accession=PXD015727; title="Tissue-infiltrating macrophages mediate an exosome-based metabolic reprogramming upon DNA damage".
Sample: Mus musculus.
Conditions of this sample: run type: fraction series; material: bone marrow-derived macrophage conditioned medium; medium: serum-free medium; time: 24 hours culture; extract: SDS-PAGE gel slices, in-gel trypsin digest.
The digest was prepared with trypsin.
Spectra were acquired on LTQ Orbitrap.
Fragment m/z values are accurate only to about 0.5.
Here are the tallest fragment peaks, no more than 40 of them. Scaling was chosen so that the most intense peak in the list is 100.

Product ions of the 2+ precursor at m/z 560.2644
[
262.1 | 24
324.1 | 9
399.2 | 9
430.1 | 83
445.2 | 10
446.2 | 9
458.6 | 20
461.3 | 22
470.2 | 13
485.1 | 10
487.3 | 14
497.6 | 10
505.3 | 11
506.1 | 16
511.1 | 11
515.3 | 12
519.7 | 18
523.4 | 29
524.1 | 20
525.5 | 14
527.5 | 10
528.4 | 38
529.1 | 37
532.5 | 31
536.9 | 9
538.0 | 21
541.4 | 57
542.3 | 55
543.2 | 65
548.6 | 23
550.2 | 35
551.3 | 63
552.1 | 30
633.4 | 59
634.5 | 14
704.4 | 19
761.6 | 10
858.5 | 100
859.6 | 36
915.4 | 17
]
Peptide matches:
  [+57.0215]-M[+15.9949]GPGATAGGAEK - probable, 90%
Modifications: carbamidomethylation on the N-terminus and oxidation on M1
Molecular formula: C44H74N14O18S
Cleavages seen: 7 of 11
Source protein: Ras-related protein Rab-1A (Rab1a, P62821)
Organism: Mus musculus
Peak identities: 262.1 b2; 430.1 y10 2+; 458.6 y11 2+; 461.3 y5; 487.3 b5; 515.3 y6-NH3; 532.5 y6; 551.3 precursor-H2O 2+; 633.4 y7; 634.5 y7 isotope; 704.4 y8; 761.6 y9; 858.5 y10; 859.6 y10 isotope; 915.4 y11